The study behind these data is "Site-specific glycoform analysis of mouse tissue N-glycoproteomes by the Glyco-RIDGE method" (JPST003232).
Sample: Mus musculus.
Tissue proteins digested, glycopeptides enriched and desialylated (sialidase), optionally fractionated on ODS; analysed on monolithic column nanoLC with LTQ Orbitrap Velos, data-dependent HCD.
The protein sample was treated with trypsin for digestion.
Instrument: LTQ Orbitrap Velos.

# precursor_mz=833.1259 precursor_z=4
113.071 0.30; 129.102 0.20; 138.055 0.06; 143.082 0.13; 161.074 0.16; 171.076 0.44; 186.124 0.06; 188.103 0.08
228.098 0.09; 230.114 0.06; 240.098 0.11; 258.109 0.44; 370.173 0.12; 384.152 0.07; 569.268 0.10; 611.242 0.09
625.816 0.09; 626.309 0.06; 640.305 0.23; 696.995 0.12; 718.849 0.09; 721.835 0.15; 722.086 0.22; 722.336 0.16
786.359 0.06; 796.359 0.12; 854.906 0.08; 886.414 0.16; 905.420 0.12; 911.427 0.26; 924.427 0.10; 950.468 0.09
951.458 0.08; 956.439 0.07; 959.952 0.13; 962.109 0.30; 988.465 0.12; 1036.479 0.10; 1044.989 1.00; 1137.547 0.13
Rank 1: no confident match